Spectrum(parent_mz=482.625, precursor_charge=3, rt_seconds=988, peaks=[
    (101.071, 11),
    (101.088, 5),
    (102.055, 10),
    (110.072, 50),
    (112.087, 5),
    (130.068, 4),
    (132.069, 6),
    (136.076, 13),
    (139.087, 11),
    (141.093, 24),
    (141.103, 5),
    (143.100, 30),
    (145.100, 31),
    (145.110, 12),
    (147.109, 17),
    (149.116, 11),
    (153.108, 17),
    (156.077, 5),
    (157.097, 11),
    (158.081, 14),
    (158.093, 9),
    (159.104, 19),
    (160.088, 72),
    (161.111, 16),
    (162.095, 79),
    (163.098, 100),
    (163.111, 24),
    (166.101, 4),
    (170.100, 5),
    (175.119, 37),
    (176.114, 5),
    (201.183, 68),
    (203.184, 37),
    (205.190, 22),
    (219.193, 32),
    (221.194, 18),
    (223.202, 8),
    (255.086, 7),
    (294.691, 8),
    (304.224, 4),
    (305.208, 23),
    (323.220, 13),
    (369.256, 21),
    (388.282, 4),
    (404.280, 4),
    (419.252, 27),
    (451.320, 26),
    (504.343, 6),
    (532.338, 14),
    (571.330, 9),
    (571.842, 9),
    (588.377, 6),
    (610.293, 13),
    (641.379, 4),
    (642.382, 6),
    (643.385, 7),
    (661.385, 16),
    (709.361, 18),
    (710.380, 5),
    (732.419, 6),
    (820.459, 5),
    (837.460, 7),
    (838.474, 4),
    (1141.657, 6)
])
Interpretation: (+304.21)-K(+304.21)VGSQYR
Posterior probability: 90%
Not ruled out: none
Modified residues: an iTRAQ 8-plex tag on the N-terminus and an iTRAQ 8-plex tag on K1 | Formula: C50[13C]14H108N18[15N]2O17 | Explained intensity: 11% | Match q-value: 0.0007 | Organism: Homo sapiens
Fragment matches:
175.119 y1
610.293 y5
709.361 y6
369.256 b1++
158.093 y1-NH3
101.071 Imm-Q
112.087 Imm-R-NH3
136.076 Imm-Y

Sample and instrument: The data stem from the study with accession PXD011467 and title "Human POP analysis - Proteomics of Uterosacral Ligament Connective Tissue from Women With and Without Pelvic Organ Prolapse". The material is from Homo sapiens. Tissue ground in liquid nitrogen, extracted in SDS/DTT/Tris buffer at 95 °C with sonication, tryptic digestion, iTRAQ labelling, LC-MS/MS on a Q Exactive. The proteins were cleaved with trypsin. Spectrometer: Q Exactive.